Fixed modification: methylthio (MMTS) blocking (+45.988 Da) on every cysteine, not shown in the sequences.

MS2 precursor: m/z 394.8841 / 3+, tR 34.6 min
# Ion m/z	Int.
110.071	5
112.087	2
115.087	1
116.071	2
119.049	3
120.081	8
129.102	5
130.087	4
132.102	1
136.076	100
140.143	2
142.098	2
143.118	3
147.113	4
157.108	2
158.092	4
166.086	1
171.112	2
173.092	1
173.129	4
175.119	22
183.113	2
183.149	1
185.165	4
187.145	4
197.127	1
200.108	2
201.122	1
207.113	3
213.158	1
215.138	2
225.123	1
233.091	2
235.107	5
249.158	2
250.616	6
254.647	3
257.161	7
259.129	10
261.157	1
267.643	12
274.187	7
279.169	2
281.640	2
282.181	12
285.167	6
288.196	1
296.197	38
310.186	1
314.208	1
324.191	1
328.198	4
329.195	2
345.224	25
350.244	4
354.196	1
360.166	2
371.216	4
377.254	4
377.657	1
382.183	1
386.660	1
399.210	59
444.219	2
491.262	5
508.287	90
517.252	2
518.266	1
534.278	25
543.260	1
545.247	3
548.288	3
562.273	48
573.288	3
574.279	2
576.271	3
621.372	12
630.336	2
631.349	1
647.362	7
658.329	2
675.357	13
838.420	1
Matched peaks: y1 +R (175.12), y2 +V (274.19), y3 +A (345.22), y4 +Y (508.29), y4(2+) (254.65), y5 +L (621.37), b2 +RQ (285.17), b3 +N (399.21), b3(2+) (200.11), b4 +Y (562.27), b4(2+) (281.64), b5 +L (675.36), b6 +Y (838.42), y1-18 (157.11), y1-17 (158.09), y2-17 (257.16), y3-17 (328.20), y4-17 (491.26), b3-17 (382.18), b4-17 (545.25), b5-17 (658.33), a3 (371.22), a4 (534.28), a5 (647.36), int(AV-28) (143.12), int(AV) (171.11), int(YA-28) (207.11), int(YA) (235.11), immonium R-17 (112.09), immonium Y (136.08)
Potential peptides:
- RQNYLYAVR | 0.99
Calculated monoisotopic mass: 1181.6305 Da
Mass error: -0.1 ppm
Species: Rattus norvegicus
Observed mass: 1181.630 Da
Order taken from the database: R1-Q2

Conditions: The biological material was derived from Rattus norvegicus. Recorded for this sample: strain: BXH6 recombinant inbred; material: liver; genotype: Tuft1 nonsense mutant. Proteins were subjected to digestion with trypsin. The instrument in this experiment was Orbitrap Exploris 480; ions were fragmented by HCD.